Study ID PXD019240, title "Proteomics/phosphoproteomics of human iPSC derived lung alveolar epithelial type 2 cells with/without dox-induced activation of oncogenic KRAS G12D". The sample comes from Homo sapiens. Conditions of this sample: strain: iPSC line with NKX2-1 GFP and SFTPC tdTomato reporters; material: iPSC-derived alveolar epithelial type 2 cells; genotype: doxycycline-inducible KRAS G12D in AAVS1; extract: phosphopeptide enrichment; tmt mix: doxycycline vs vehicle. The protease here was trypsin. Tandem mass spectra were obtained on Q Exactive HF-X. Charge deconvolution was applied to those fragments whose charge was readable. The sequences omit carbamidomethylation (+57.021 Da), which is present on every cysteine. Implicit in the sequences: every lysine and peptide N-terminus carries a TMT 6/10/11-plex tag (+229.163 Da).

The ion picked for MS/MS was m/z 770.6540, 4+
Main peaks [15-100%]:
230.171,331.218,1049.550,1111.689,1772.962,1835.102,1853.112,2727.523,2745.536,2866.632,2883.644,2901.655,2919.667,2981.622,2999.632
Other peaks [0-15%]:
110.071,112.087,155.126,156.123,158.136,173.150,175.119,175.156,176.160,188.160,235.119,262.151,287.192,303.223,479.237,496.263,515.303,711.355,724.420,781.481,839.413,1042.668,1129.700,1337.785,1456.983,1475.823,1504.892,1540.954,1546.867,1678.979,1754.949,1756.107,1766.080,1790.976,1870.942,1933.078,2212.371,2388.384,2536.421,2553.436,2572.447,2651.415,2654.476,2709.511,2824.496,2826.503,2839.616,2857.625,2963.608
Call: TPSVAKS[+79.9663]PEAKS[+79.9663]PLQSQPHSR - 99%
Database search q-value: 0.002
Protein: Ena/VASP-like protein (EVL, Q9UI08)
Precursor neutral mass: 3078.587 Da
Fragment annotation:
175.119: y_1
262.151: y_2
496.263: y_4
711.355: y_6
839.413: y_7
1049.550: y_9
1870.942: y_14
331.218: b_1
515.303: b_3
1042.668: b_6
479.237: y_4-NH3
1475.823: y_11-H3PO4
1546.867: y_12-H3PO4
1772.962: y_14-H3PO4
2651.415: y_20-H3PO4
1111.689: b_7-H3PO4
1337.785: b_9-H3PO4
1766.080: b_11-H3PO4
1933.078: b_12-H3PO4
303.223: a_1
110.071: Imm-H
112.087: Imm-R-NH3
230.171: tag ion